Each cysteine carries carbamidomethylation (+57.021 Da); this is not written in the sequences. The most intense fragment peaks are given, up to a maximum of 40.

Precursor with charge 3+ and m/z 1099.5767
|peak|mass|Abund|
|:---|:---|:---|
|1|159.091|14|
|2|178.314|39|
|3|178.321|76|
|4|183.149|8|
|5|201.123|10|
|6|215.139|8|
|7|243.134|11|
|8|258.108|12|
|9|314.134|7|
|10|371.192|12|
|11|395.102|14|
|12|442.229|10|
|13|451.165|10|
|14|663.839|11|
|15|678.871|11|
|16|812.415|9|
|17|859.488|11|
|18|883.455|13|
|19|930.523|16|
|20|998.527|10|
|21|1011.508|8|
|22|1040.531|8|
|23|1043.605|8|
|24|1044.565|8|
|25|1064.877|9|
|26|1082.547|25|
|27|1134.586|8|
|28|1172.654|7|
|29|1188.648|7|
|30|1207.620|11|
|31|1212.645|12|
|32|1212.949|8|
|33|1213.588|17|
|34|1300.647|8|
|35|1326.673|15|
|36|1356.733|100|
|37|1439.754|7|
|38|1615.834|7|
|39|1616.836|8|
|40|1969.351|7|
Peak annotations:
- 215.139: internal-IT
- 243.134: internal-LE
- 258.108: b3
- 314.134: internal-PSE
- 371.192: b4
- 442.229: b5
- 678.871: y13++
- 812.415: b8
- 859.488: y8
- 883.455: b9
- 930.523: y9
- 1011.508: b11
- 1043.605: y10
- 1082.547: b12
- 1172.654: y11
- 1213.588: b13
- 1326.673: b14
- 1356.733: y13
- 1439.754: b15
- 1615.834: y15
- 1616.836: y15 M+1
Likeliest peptide: ADAIALEQAGAAMILLECVPSELAAEITQAVK, probability 99%
Molecular formula: C143H242N36O48S2 | Calculated mass: 3295.7044 Da | Intensity explained: 54% | Bonds covered: 16 of 31 | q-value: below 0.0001 | Order taken from the database: A1-A3, L6-Q8, G10-A11, L16-E17, C18-V19, P20-S21, A25-K32

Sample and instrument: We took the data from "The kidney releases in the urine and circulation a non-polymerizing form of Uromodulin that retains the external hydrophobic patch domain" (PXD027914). Experimental condition: organism: Homo sapiens; method: Orbitrap Fusion Lumos, trypsin digest, EThcD. Peptides were produced with trypsin as the protease. Fragment ions were generated by HCD.